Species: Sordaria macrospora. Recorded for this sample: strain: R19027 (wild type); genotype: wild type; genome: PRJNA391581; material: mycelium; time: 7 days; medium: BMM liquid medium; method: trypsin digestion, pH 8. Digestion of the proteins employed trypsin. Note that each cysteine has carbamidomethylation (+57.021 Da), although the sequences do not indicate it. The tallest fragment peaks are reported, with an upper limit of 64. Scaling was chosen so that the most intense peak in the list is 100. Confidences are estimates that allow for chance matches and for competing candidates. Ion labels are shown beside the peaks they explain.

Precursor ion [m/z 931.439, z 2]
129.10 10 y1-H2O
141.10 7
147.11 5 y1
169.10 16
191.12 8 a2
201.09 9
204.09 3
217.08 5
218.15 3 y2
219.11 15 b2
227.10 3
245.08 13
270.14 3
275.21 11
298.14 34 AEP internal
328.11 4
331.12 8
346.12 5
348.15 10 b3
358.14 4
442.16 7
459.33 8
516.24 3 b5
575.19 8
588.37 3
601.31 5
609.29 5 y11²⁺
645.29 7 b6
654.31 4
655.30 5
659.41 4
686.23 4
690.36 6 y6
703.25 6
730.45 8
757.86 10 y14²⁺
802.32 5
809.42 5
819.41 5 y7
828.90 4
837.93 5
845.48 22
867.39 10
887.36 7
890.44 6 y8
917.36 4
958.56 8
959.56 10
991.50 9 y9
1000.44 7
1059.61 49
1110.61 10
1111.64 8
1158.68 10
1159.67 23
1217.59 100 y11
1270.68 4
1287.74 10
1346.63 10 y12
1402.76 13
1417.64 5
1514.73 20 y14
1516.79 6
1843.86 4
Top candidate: FAEPAEPETAETEEIAK - 99%
Monoisotopic mass: 1860.8629 Da | Explained intensity: 41% | Bonds covered: 10 of 16 | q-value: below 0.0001 | Source protein: DUF676 domain-containing protein (SMACR_07853, A0A8S8ZFI6) | Protein positions: 406-422 | Protein's organism: Sordaria macrospora | Order not shown by the fragments: F1-A2, P4-A5, P7-E8, T12-I15